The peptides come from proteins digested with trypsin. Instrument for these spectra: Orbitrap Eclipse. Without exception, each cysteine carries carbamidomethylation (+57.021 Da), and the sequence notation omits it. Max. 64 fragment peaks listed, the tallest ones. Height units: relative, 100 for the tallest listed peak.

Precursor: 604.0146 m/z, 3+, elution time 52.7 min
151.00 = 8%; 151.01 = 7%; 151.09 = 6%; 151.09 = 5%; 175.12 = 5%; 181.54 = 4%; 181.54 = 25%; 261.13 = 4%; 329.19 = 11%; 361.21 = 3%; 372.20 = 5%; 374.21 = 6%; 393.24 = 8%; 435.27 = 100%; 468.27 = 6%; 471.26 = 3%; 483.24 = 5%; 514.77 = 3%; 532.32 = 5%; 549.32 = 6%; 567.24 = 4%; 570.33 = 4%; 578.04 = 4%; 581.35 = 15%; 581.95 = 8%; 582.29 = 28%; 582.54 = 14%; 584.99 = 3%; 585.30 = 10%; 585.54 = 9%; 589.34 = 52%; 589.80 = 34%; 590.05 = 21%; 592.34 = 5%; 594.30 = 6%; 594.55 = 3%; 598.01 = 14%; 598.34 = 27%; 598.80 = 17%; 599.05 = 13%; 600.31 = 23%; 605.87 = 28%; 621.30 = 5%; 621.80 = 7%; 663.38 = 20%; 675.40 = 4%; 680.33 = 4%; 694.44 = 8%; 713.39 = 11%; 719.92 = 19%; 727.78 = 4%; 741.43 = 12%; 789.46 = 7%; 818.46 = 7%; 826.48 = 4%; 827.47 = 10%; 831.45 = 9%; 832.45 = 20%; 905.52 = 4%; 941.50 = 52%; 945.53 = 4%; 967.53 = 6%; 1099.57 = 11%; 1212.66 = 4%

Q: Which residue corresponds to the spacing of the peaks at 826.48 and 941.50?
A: Gap 115.02: aspartate (D), residue mass 115.03.

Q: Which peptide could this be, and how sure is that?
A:
1. TNRIDILDSALLRPGR (prob. 99%)

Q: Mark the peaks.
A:
175.12 y(1)
329.19 y(3)
435.27 y(8)^2
549.32 y(10)^2
605.87 y(11)^2
719.92 y(13)^2
532.32 y(14)^3
570.33 y(15)^3
372.20 b(3)
600.31 b(5)
713.39 b(6)
826.48 b(7)
941.50 b(8)
471.26 b(8)^2
514.77 b(9)^2
1099.57 b(10)
1212.66 b(11)
663.38 b(12)^2
741.43 b(13)^2
818.46 b(15)^2
468.27 y(4)-NH3
581.35 y(5)-NH3
694.44 y(6)-NH3
967.53 y(9)-NH3
789.46 y(14)-NH3^2
598.01 p-H2O^3
598.34 p-NH3^3
905.52 p^2